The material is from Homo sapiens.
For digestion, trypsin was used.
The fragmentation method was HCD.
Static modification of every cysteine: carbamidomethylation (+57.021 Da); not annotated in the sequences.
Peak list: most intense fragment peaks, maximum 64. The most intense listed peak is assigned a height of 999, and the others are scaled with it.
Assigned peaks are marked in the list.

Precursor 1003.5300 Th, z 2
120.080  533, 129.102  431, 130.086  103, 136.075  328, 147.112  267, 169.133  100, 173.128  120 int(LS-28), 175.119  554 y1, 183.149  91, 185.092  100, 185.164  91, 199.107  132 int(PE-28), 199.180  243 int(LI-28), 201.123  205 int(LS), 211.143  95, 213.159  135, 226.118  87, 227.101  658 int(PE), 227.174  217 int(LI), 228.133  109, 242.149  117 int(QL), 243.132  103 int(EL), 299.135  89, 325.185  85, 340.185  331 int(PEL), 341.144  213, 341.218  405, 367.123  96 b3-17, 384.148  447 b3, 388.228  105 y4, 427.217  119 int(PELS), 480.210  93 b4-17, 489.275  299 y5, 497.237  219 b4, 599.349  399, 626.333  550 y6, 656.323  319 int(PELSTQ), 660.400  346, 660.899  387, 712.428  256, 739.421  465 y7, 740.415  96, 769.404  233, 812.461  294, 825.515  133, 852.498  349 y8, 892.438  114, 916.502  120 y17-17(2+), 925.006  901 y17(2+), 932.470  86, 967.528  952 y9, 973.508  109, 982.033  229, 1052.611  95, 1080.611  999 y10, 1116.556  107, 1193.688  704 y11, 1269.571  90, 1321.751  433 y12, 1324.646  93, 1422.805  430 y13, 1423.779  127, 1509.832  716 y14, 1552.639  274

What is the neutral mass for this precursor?
In daltons, 2005.045, from (m/z − 1.00728) × 2.

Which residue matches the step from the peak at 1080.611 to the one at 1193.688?
Taking the difference yields 113.077, in agreement with leucine or isoleucine (L/I), residue mass 113.084.

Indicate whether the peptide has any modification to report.
Yes. Modification entry: carbamylation on the N-terminus.

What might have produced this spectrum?
1) [Carbamyl]-NPELSTQLIDIIHTAAAR: 0.99

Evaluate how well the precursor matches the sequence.
m/z calculated: 1003.5369. Resulting error: -6.9 ppm.

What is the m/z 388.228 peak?
m/z 388.228 represents y4, namely the last 4 residues (AAAR), charge 1+.

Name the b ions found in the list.
b3 and b4.

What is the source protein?
Testis-expressed protein 10 (TEX10, Q9NXF1), residues 566 to 583.